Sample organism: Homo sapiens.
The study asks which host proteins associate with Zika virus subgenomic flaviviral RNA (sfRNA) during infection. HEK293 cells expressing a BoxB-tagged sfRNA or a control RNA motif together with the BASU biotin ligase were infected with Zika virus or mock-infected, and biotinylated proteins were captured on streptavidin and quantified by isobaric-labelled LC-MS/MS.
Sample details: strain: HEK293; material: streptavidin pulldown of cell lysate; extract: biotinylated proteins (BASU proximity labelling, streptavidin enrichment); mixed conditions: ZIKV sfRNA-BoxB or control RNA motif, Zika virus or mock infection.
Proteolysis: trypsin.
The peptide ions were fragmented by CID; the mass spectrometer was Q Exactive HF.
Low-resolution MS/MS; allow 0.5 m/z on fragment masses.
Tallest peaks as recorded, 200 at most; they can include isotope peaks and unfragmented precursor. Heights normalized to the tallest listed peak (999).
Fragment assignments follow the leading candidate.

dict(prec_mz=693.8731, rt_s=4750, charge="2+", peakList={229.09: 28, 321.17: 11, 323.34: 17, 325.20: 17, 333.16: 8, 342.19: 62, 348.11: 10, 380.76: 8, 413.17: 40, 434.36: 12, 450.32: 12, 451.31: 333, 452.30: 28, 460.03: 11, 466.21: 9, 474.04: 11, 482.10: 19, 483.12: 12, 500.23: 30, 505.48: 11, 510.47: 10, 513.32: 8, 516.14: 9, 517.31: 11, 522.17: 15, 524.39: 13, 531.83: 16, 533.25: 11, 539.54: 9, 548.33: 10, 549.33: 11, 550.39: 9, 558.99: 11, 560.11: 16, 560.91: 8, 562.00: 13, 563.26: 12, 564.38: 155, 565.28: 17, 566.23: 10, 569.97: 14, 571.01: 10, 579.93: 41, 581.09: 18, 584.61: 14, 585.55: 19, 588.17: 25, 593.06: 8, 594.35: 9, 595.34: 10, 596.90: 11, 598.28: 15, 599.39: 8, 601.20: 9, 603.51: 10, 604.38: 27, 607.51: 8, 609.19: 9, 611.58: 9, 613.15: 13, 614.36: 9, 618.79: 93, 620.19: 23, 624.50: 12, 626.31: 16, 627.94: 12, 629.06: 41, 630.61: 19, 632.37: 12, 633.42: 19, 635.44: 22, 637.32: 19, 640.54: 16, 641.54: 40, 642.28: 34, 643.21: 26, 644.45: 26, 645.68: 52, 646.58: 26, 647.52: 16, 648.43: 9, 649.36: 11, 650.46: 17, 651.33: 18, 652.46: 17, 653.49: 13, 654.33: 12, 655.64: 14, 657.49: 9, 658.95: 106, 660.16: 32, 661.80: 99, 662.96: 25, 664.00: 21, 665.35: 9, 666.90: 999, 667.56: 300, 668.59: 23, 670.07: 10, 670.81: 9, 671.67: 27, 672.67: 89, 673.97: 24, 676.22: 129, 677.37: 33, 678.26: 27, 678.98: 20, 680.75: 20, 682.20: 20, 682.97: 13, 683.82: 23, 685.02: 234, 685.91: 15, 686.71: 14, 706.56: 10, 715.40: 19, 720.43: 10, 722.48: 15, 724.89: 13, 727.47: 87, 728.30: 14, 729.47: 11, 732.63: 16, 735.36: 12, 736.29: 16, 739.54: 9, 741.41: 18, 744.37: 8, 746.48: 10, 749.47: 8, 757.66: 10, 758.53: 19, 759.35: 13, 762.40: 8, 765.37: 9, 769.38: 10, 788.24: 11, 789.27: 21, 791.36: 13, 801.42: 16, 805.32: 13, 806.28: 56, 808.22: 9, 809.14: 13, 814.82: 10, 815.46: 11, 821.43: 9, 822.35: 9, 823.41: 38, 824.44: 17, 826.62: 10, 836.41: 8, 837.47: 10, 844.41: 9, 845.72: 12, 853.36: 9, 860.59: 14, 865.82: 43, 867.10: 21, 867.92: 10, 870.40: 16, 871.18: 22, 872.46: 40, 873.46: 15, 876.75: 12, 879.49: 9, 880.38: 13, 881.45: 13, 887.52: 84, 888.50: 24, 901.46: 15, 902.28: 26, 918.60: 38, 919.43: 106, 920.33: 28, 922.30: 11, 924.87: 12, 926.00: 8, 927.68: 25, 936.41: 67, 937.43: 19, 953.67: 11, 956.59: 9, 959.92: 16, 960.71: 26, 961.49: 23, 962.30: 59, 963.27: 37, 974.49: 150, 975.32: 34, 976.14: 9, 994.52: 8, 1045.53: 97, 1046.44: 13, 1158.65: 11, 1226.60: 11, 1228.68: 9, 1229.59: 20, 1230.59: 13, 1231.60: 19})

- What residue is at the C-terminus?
  K = lysine.

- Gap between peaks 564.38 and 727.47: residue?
  That is a gap of 163.09, so it matches tyrosine (Y) (residue mass 163.06).

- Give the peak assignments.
  y1 451.31
y2 564.38
y3 727.47
y4 887.52
y5 974.49
y6 1045.53
y7++ 579.93
b2 229.09
b3 342.19
b4 413.17
b5 500.23
b7 823.41
b8 936.41
b6-H2O 642.28
b7-NH3 806.28
b8-NH3 919.43
parent-H2O++ 685.02
y1 13C 452.30
y2 13C 565.28
y3 13C 728.30
b7 13C 824.44
y4 13C 888.50
b8-NH3 13C 920.33
b8 13C 937.43
y5 13C 975.32
y6 13C 1046.44

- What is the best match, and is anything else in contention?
  NNLASC[+57.0215]YLK[+304.2071]
Probability: 99%